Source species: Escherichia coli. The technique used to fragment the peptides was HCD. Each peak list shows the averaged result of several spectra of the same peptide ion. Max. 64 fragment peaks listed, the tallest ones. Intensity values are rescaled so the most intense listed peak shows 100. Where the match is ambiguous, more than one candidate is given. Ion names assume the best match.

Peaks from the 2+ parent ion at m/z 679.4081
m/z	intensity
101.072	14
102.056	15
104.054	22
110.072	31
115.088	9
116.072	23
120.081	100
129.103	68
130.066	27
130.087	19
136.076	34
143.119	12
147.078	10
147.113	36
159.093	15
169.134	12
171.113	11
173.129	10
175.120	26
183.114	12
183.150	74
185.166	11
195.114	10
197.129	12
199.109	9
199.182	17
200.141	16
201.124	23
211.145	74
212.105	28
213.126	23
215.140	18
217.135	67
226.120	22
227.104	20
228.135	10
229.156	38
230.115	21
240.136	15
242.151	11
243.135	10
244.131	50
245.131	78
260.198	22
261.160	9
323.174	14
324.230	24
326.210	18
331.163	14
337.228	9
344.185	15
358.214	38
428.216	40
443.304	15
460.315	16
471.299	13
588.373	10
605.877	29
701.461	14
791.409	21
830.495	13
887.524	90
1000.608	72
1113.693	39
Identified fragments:
101.072	imm Q
102.056	imm E
120.081	imm F
129.103	y1-H2O
130.087	y1-NH3
147.113	y1
217.135	a2
245.131	b2
260.198	y2
324.230	internal PLL
358.214	b3
428.216	internal GELQ
443.304	a4
460.315	y4
471.299	b4
588.373	y5
605.877	y11++
701.461	y6
830.495	y7
887.524	y8
1000.608	y9
1113.693	y10
Peptide: FPLLGELQSILK, firm
PTMs: none
Molecular formula: C65H108N14O17
Monoisotopic mass: 1356.8017 Da
Share of listed intensity explained: 49%
Bonds covered: 10 of 11
Organism: Escherichia coli
Residues whose order the peaks leave open: S9-I10